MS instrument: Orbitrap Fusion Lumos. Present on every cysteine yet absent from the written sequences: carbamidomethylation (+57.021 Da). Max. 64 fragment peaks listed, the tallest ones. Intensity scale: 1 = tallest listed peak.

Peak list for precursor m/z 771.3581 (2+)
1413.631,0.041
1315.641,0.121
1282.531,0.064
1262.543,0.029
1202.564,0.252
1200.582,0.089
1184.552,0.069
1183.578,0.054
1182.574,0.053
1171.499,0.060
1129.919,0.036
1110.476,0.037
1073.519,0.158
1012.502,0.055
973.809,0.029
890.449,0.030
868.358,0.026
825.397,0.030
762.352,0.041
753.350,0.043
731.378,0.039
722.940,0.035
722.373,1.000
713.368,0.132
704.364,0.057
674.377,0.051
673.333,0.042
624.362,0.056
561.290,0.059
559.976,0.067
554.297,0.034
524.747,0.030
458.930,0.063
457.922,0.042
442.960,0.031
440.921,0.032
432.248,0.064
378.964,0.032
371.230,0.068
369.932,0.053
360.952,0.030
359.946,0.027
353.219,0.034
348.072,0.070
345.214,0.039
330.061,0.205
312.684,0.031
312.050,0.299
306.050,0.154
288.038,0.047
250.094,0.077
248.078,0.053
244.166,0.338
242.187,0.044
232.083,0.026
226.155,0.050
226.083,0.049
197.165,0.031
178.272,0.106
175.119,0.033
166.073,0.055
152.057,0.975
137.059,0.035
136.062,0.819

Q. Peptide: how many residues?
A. Peptide length = 14 residues.

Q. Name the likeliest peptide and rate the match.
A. KIEGGS(+79.97)TDIESTPK
Probability: 95%
Could also be: none found

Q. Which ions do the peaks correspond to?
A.
m/z 226.155: y2-18
m/z 242.187: b2
m/z 244.166: y2
m/z 345.214: y3
m/z 353.219: b3-18
m/z 371.230: b3
m/z 432.248: y4
m/z 554.297: b6-98
m/z 561.290: y5
m/z 674.377: y6
m/z 722.373: precursor-98^2+
m/z 762.352: precursor-18^2+
m/z 890.449: y8
m/z 1012.502: b10-98
m/z 1073.519: y11-98
m/z 1110.476: b10
m/z 1171.499: y11
m/z 1200.582: b12-98
m/z 1202.564: y12-98
m/z 1282.531: y12-18
m/z 1315.641: y13-98
m/z 1413.631: y13

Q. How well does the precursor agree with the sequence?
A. Expected m/z 771.3584; deviation -0.3 ppm.

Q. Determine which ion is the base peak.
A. At m/z 722.373: precursor-98^2+, corresponding to the whole peptide after loss of phosphoric acid.